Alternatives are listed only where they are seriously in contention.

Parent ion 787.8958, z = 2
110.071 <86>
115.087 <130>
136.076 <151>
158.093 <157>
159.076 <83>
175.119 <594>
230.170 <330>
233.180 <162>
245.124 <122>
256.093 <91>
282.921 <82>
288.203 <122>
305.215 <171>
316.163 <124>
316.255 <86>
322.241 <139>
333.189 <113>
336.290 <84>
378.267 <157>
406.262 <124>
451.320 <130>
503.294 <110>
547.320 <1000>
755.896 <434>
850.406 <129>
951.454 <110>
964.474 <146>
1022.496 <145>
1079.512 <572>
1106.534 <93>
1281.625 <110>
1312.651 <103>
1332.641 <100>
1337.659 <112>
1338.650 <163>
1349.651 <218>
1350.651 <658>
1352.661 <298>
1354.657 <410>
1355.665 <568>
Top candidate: [TMTpro]-TM[Oxidation]ATMGDTLASR - almost certain, 99%
Modified residues: a TMTpro tag on the N-terminus and oxidation on M2
Precursor mass error: +0.4 ppm
Matched intensity: 40%
Protein: Protein transport protein Sec16A (SEC16A, O15027)
Position in protein: 1722-1733
Species: Homo sapiens
Measured neutral mass: 1573.777 Da
Order not shown by the fragments: M5-D7, T8-L9, A10-S11
Fragment ions: y1-NH3 at 158.093, y1 at 175.119, y2-NH3 at 245.124, whole tag at 305.215, y3-NH3 at 316.163, y3 at 333.189, a1 at 378.267, b1 at 406.262, y5 at 547.320, parent-CH4SO^2 at 755.896, y8 at 850.406, y9 at 951.454, b7-CH4SO at 964.474, y10 at 1022.496

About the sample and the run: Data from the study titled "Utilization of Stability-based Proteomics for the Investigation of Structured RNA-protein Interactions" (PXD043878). Sample: Homo sapiens. Recorded for this sample: strain: LNCaP; material: nuclear lysate. The enzyme used for digestion was trypsin. The fragmentation method was HCD, and the measurements were made on Orbitrap Exploris 480.